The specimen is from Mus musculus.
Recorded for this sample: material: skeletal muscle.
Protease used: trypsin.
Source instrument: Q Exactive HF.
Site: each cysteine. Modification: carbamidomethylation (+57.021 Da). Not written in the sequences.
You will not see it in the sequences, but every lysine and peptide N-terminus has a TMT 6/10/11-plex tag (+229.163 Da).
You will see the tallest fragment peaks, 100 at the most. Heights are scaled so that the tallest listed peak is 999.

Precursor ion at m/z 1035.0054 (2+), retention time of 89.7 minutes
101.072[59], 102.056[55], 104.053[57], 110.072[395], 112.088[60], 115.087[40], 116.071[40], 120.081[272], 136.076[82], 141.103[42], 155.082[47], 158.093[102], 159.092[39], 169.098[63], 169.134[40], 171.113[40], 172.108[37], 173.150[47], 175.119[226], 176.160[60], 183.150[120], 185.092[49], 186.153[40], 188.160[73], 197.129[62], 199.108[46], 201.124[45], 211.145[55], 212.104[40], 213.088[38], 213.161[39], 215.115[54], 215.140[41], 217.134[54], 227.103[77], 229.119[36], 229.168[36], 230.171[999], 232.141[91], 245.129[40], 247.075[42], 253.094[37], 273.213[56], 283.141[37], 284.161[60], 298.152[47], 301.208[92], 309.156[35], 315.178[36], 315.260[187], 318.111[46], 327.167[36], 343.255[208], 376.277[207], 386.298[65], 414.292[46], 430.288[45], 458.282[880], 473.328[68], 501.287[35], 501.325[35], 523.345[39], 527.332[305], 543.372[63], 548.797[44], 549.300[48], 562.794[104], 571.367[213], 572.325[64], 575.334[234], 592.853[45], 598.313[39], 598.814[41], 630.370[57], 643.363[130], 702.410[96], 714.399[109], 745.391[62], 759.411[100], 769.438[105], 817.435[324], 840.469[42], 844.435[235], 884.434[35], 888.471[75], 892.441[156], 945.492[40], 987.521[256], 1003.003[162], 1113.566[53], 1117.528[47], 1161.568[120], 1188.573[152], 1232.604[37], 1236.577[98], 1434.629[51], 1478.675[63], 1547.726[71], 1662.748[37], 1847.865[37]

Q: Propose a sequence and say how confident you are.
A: LDLMDAGTDAM(ox)DVLMGR
Reliability: 0.95
Other possibilities: LDLMDAGTDAMDVLM(ox)GR, 0.05

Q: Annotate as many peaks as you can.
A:
M immonium 104.053
R-NH3 immonium 112.088
y1-NH3 158.093
y1 175.119
y2-NH3 215.115
tag ion 230.171
y2 232.141
a1 315.260
internal MDA 318.111
b1 343.255
a2 430.288
b2 458.282
a3 543.372
b3 571.367
y5 575.334
b4 702.410
b5 817.435
y8-CH4SO 844.435
b6 888.471
b7 945.492
prec-CH4SO++ 1003.003
y11-CH4SO 1117.528
b9 1161.568
y12-CH4SO 1188.573
b10 1232.604
y14-CH4SO 1434.629
y15-CH4SO 1547.726
y16-CH4SO 1662.748

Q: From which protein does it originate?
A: Dynamin-1-like protein (Dnm1l, Q8K1M6), residues 217 to 233.

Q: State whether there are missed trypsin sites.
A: The peptide contains none.

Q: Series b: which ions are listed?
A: b1, b2, b3, b4, b5, b6, b7, b9 and b10.

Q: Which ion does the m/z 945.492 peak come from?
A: What appears at m/z 945.492 is b7, namely the first 7 residues (LDLMDAG), charge 1+.